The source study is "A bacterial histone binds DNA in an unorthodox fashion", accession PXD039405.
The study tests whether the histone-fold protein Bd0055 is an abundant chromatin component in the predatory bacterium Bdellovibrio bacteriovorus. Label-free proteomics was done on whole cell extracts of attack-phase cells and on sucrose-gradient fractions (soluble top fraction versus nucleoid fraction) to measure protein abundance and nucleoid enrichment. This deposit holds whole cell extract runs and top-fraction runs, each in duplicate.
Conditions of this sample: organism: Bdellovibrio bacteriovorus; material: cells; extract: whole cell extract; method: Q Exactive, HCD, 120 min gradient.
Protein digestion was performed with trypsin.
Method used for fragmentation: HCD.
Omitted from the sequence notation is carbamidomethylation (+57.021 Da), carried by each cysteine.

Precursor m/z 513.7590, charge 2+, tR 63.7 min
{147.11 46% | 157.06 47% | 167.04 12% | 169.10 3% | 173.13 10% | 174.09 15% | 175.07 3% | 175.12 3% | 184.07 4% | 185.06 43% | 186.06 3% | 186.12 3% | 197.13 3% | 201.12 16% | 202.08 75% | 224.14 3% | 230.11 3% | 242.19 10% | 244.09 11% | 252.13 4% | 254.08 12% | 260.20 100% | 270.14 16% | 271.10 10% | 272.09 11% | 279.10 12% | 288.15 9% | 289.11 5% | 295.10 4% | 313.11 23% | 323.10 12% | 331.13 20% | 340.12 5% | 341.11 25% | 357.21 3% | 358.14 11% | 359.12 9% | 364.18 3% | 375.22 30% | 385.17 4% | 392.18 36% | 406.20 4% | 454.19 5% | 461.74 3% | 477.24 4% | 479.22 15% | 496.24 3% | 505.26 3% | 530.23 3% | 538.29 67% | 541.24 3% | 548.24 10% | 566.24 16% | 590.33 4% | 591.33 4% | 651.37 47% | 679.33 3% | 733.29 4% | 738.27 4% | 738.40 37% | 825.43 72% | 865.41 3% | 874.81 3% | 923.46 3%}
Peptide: SNSSIYDIK (0.99)
Modifications: none | Molecular formula: C44H71N11O17 | Monoisotopic mass: 1025.5029 Da | Error: +0.5 ppm | Intensity explained: 76% | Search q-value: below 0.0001 | Source protein: Outer membrane protein beta-barrel domain-containing protein (Bd1815, Q6MM32) | Protein positions: 52-60 | Taxon: Bdellovibrio bacteriovorus | Residues whose order the peaks leave open: S1-N2
Assigned peaks: y1 147.11 | y2 260.20 | y3 375.22 | y4 538.29 | y5 651.37 | y6 738.40 | y7 825.43 | b2 202.08 | b3 289.11 | y2-H2O 242.19 | y3-H2O 357.21 | y8-NH3^2+ 461.74 | b2-H2O 184.07 | b2-NH3 185.06 | b3-H2O 271.10 | b3-NH3 272.09 | b4-H2O 358.14 | b4-NH3 359.12 | a2 174.09 | int(SS-H2O) 157.06 | int(SI-CO) 173.13 | int(SS) 175.07 | int(SI) 201.12 | int(SSI-H2O) 270.14 | int(YD) 279.10 | int(SSI) 288.15 | int(IYD) 392.18 | int(SIYD) 479.22